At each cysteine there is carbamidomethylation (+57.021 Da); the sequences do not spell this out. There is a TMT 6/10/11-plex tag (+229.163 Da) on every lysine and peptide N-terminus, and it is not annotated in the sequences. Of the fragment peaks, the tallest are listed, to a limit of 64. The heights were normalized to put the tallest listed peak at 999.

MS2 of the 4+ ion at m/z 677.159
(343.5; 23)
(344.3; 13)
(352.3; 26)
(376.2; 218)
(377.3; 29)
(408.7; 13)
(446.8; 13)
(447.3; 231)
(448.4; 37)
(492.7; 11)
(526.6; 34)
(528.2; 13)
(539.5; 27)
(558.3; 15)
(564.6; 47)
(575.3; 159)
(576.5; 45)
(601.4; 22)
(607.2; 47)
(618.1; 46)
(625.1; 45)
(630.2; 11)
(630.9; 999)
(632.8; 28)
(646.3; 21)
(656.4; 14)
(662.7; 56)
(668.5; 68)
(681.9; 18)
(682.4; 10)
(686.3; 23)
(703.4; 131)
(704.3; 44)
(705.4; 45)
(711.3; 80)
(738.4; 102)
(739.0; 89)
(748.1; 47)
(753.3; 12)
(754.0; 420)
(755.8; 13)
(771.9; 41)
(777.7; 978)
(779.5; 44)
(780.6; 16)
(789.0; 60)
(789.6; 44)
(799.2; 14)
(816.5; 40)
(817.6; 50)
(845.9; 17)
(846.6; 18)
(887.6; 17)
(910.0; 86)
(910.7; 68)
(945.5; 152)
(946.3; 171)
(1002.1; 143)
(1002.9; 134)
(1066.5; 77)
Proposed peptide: KGYINSLGALTGGQALQQAK (very high, 99%)
PTMs: only the fixed ones; Molecular formula: C112[13C]12H208N29[15N]3O34; Theoretical neutral mass: 2704.5844 Da; Explained intensity: 30%; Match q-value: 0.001; Protein's organism: Escherichia coli; Residues the ladder does not order: K1-G8, A9-L10, G13-Q14
Marked peaks: 352.3: y4^2+; 376.2: y1; 377.3: y1 iso1; 447.3: y2; 448.4: y2 iso1; 575.3: y3; 576.5: y3 iso1; 646.3: b8^2+; 686.3: y4-NH3; 703.4: y4; 704.3: y4 iso1; 738.4: b10^2+; 779.5: a3; 789.0: b11^2+; 816.5: y5; 817.6: b12^2+; 910.0: b14^2+; 945.5: b15^2+; 1002.1: b16^2+

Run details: The sample was sourced from Escherichia coli. The sample: strain: DH5-alpha; material: cell lysate digest; medium: LB broth. The enzyme used for digestion was trypsin. Spectra were acquired by CID fragmentation; the instrument was Orbitrap Fusion. Fragment m/z values are accurate only to about 0.5.